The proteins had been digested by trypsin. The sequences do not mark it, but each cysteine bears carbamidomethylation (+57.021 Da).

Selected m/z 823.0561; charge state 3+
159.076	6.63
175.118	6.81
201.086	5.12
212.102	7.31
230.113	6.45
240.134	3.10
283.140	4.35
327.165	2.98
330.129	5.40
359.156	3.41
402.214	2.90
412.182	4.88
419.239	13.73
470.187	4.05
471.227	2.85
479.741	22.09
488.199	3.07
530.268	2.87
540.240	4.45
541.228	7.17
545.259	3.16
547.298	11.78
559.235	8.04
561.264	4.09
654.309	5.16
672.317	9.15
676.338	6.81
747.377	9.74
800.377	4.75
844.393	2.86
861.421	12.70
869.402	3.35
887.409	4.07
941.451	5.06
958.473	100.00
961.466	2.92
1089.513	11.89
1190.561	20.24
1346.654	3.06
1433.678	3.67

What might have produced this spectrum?
SAAEEALQSFSGVTMPNAEQPFR
Reliability: almost certain, 99%
Could also be: none

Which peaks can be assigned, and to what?
958.473 is y8, 479.741 is y8^2+, 1190.561 is y10, 419.239 is y3, 861.421 is y7, 1089.513 is y9, 547.298 is y4, 747.377 is y6, 672.317 is b7, 559.235 is b6, 212.102 is b3-H2O, 541.228 is b6-H2O, 676.338 is y5, 175.118 is y1, 159.076 is b2, 230.113 is b3, 330.129 is AEE internal, 654.309 is b7-H2O, 201.086 is AE internal, 941.451 is y8-NH3, 412.182 is PNAE internal, 800.377 is b8, 540.240 is PNAEQ internal, 283.140 is PNA internal, 887.409 is b9, 470.187 is b5-H2O, 1433.678 is y13, 359.156 is b4, 869.402 is b9-H2O, 545.259 is y9^2+, 488.199 is b5, 1346.654 is y12, 402.214 is y3-NH3, 530.268 is y4-NH3, 844.393 is y7-NH3, 471.227 is y8-NH3^2+

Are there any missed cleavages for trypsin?
No site was missed.

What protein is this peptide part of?
Polyadenylate-binding protein RBP47A (RBP47A, F4I3B3), residues 171 to 193; it is shared, with other genes numbering 3.